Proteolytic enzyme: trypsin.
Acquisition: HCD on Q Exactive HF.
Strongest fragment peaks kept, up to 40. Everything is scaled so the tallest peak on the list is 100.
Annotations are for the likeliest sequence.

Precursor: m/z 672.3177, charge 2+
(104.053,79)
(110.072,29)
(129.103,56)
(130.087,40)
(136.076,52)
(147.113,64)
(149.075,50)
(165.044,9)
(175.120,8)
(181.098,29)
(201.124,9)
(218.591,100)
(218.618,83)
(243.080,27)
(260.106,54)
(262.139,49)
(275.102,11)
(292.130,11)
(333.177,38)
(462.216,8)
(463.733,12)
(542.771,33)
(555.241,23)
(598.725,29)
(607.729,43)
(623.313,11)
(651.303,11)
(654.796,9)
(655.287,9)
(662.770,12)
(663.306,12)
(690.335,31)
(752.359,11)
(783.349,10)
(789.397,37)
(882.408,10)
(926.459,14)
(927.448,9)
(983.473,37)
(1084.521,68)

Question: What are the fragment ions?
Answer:
ion	m/z
M immonium	104.053
y10	1084.521
y1	147.113
y1-H2O	129.103
b2	260.106
y2	262.139
y1-NH3	130.087
y3	333.177
y9	983.473
y7	789.397
y10²⁺	542.771
y6	690.335
H immonium	110.072
b2-NH3	243.080
b5	555.241
y8	926.459
y8²⁺	463.733
precursor-H2O²⁺	663.306
b8	882.408
b7	783.349
y4	462.216

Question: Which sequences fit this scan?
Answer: {"MQTGHVEVEADK": 0.99}

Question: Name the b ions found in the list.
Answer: b2, b5, b7 and b8.